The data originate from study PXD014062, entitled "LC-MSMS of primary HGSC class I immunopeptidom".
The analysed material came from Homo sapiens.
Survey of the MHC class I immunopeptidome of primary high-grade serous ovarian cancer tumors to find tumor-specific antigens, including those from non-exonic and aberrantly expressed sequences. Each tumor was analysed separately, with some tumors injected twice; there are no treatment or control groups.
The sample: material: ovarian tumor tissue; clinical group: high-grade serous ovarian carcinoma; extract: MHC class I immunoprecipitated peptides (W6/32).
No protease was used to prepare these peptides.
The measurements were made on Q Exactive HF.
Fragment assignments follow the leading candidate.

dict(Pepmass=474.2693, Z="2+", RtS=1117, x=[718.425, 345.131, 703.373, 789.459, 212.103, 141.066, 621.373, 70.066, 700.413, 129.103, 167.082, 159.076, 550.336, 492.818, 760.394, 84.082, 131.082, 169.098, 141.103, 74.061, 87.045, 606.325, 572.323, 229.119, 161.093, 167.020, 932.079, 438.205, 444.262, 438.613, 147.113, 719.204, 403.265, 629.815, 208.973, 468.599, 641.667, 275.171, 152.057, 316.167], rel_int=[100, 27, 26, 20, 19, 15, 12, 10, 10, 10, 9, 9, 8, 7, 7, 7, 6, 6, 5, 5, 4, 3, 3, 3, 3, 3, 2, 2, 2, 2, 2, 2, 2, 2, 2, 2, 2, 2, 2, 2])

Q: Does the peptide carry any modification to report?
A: No reportable modification.

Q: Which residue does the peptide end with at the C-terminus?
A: Lysine, symbol K.

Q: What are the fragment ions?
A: [(718.425, "y6+"), (789.459, "y7+"), (212.103, "b3-H2O+"), (141.066, "b2-H2O+"), (621.373, "y5+"), (70.066, "imm(P)"), (129.103, "y1-H2O+"), (159.076, "b2+"), (550.336, "y4+"), (84.082, "imm(K-NH3)"), (131.082, "a2+"), (169.098, "int(AP)"), (141.103, "int(AP-CO)"), (74.061, "imm(T)"), (572.323, "int(PAFKQ)"), (444.262, "int(PAFK)"), (147.113, "y1+"), (403.265, "y3+"), (275.171, "y2+"), (316.167, "int(PAF)")]

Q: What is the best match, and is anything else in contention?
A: GTAPAFKQK, probability 99%

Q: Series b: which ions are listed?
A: b2.

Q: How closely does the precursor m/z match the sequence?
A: A theoretical m/z of 474.2691 puts the error at +0.5 ppm.

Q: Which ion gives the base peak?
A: The signal at m/z 718.425 corresponds to y6+, namely the last 6 residues (PAFKQK), charge 1+.